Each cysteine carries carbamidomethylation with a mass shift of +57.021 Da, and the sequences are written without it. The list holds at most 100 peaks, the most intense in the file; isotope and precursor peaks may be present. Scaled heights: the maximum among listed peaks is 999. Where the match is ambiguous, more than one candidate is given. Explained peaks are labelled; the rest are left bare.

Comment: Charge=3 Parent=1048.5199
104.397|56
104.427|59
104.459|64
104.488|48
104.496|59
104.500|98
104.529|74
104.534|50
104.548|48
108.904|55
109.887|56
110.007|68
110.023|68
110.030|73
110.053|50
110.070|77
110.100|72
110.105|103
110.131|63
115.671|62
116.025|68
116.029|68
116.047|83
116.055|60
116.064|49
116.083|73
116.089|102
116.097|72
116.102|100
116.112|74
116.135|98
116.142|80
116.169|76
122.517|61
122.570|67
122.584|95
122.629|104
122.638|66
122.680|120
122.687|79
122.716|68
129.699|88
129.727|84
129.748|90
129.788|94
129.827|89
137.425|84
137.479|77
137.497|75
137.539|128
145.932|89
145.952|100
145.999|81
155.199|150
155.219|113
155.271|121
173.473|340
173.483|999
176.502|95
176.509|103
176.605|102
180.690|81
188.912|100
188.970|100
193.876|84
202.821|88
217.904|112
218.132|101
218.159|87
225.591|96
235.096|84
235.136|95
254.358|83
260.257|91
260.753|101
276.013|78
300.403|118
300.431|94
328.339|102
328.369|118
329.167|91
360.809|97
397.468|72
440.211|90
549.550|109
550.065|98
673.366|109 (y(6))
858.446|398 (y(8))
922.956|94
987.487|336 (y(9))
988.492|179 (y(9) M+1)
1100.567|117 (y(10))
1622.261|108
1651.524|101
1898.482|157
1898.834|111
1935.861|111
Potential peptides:
* IGEAATQAETVSQNLSEAAATLEGQIDQAAR (60%)
* another sequence or form (40%)
Precursor neutral mass: 3142.538 Da

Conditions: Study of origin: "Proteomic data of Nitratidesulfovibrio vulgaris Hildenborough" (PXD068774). Taxon: Nitratidesulfovibrio vulgaris str. Hildenborough. The study examines how the sulfonamide antibiotic sulfamethoxazole (SMX) affects the physiology and proteome of the sulfate-reducing bacterium Nitratidesulfovibrio vulgaris Hildenborough, which transforms SMX anaerobically. Triplicate cultures grown on hydrogen plus acetate with sulfate, with or without 100 µM SMX, and SMX cultures grown with lactate and sulfate were harvested in stationary phase for label-free shotgun proteomics. Cell pellets freeze-thaw lysed, deoxycholate, DTT/IAA, in-solution trypsin digestion, BSA spike, C18 ziptip desalting; nanoLC C18 120-min gradient, Orbitrap Fusion positive mode, CID MS2 in ion trap, label-free. Experimental condition: strain: Hildenborough DSM 644; material: whole cell pellet; treatment: no sulfamethoxazole; dose: 0 µM; medium: hydrogen, acetate, sulfate; time: day 31, late stationary phase; extract: tryptic digest of crude extract. Cleavage enzyme: trypsin. Instrument: Orbitrap Fusion; fragmentation: HCD.